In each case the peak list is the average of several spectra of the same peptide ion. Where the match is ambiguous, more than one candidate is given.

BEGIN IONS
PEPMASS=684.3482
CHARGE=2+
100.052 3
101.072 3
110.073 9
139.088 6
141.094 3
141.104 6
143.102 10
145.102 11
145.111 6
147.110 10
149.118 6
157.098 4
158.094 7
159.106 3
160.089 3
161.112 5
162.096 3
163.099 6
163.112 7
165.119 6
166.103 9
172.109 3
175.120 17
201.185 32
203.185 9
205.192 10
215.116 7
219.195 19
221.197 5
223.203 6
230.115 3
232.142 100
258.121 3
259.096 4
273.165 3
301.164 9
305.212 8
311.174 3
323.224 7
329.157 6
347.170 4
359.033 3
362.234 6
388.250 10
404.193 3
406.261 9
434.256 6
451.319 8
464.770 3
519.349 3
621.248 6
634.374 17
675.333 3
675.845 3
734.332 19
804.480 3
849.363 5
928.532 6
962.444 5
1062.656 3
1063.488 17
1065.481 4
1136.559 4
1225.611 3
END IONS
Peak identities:
158.094 y1-NH3
175.120 y1
215.116 y2-NH3
232.142 y2
305.212 whole tag
329.157 y3-H2O
347.170 y3
404.193 y4
406.261 b1
519.349 b2
621.248 y6
634.374 b3
675.845 parent-NH3(2+)
734.332 y7
804.480 b5
849.363 y8
962.444 y9
1136.559 b8
Proposed peptides:
- [iTRAQ8plex]-TLDLGC[Carbamidomethyl]GN[Deamidated]GR [high, 99%]
Chemical formula: C48[13C]7H94N17[15N]O20S
From protein: Tellurite methyltransferase (tehB, P25397)
Position in protein: 34-43
Order not fixed by the main ion series: none

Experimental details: Species sampled: Escherichia coli. Method used for fragmentation: HCD.